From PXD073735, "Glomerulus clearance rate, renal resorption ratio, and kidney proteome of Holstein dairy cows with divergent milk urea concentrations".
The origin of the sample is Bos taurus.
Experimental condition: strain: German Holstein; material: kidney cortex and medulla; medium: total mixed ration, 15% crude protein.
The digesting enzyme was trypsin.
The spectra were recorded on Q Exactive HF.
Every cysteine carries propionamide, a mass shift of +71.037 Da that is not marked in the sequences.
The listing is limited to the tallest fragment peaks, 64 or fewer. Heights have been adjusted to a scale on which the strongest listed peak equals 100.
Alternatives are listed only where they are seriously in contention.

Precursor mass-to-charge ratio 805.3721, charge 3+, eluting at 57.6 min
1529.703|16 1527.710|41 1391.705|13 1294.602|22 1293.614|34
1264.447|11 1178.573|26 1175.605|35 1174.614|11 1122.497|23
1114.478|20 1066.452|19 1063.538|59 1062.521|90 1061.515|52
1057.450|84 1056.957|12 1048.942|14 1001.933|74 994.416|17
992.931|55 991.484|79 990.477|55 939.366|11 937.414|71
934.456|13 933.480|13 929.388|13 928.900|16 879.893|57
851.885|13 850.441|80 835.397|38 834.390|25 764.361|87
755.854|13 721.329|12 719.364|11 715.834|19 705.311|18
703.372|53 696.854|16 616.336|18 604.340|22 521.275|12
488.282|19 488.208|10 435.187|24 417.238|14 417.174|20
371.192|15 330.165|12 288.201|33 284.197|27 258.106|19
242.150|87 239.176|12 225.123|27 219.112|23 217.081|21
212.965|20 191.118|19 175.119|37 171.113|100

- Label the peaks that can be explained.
  171.11 (b2) | 175.12 (y1) | 242.15 (int LQ) | 258.11 (int QE) | 284.20 (b3) | 288.20 (y2) | 371.19 (int LQE) | 417.24 (y3) | 488.28 (y4) | 616.34 (y5) | 703.37 (y6) | 715.83 (y12²⁺) | 755.85 (y13-NH3²⁺) | 764.36 (y13²⁺) | 850.44 (y7) | 879.89 (y15²⁺) | 928.90 (y16-NH3²⁺) | 937.41 (y16²⁺) | 992.93 (y17-H2O²⁺) | 1001.93 (y17²⁺) | 1056.96 (y18-H2O²⁺) | 1057.45 (y18-NH3²⁺) | 1063.54 (y9) | 1122.50 (y19²⁺) | 1178.57 (y10) | 1293.61 (y11) | 1527.71 (y13)

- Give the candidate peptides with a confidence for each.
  {"AVLQEN(deam)GCPHDDNVFSQAELR": 0.99}

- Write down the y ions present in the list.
  y1, y2, y3, y4, y5, y6, y7, y9, y10, y11, y12, y13, y15, y16, y17 and y19.